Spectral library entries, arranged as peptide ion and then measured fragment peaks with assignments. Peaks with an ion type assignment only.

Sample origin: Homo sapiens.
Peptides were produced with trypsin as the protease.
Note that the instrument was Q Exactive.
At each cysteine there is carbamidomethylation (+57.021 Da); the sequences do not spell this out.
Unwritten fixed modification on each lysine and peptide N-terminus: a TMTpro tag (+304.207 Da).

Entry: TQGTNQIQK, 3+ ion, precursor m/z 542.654
305.215	16	intact tag
406.267	13	b1
451.314	62	y1
534.322	18	b2
562.352	29	y2-NH3
579.378	100	y2
591.339	19	b3
934.492	46	b6
Estimated probability: 99%

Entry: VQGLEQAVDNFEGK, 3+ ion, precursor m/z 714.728
258.108	15	internal-EQ
305.214	6	intact tag
329.144	9	internal-EQA
377.145	6	internal-DNF
404.282	18	b1
451.319	20	y1
508.345	100	y2
532.342	15	b2
589.364	43	b3
619.373	9	y3-H2O
637.383	91	y3
674.451	5	a4
702.446	73	b4
784.453	22	y4
831.489	62	b5
898.493	13	y5
959.545	46	b6
996.496	20	y6-NH3
1013.518	54	y6
1030.585	44	b7
1129.652	20	b8
Estimated probability: 99%

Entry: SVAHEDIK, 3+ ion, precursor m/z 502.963
392.246	7	b1
451.318	78	y1
491.314	25	b2
562.350	100	b3
679.429	39	y3
808.472	40	y4
Estimated probability: 99%

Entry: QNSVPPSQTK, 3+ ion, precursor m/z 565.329
433.271	10	b1
451.319	39	y1
481.285	11	y6^2+
519.320	5	a2
547.315	13	b2
552.367	17	y2
616.337	15	b3-H2O
634.347	57	b3
680.424	10	y3
705.420	31	a4
715.406	16	b4-H2O
733.414	100	b4
767.458	13	y4
864.509	21	y5
961.560	18	y6
Estimated probability: 99%